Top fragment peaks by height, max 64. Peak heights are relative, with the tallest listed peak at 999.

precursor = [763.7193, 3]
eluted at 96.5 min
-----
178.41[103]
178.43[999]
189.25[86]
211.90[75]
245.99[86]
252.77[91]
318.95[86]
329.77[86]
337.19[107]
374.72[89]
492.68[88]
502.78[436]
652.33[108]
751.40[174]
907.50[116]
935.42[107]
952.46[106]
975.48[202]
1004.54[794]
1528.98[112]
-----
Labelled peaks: 337.19 y2 | 652.33 y5 | 751.40 y6 | 907.50 y8 | 1004.54 y9 | 502.78 y9²⁺ | 975.48 b9
Proposed peptide: ATLVC[+57.0215]TITDFYPGVVTVDW[+3.9949]K
Confidence in the match: 40%
Measured neutral mass: 2288.136 Da

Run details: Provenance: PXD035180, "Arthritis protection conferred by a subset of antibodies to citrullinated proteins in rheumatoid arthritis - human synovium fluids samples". Organism of origin: Homo sapiens. The sample: material: synovial fluid, immunoprecipitated; clinical group: rheumatoid arthritis. Proteins were subjected to digestion with trypsin. The spectra come from Orbitrap Fusion Lumos, and fragmentation was by HCD.